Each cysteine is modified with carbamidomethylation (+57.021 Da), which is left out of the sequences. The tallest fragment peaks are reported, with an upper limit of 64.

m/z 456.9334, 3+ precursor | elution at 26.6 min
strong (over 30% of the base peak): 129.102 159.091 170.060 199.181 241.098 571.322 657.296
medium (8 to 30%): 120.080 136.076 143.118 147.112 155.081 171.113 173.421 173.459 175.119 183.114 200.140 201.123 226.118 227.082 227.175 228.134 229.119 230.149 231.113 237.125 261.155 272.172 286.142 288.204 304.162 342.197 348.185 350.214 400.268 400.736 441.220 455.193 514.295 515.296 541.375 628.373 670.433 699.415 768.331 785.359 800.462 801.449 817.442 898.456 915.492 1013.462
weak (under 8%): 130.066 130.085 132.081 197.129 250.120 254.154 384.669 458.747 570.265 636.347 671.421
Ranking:
#1 GGILLDTKGPEIR	weak, 50%
#2 GGLLLDTKGPEIR	weak, 50%
The I/L forms fit the peaks equally well.
Marked peaks, assuming the first:
571.322  y5+
175.119  y1+
288.204  y2+
915.492  y8+
400.736  y7++
228.134  b3+
800.462  y7+
514.295  y4+
699.415  y6+
350.214  y6++
898.456  y8-NH3+
200.140  a3+

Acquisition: Biological source: Fusobacterium nucleatum subsp. nucleatum ATCC 23726. Recorded for this sample: strain: ATCC 23726. The digestion used trypsin. Acquisition details: instrument Orbitrap Fusion, fragmentation HCD.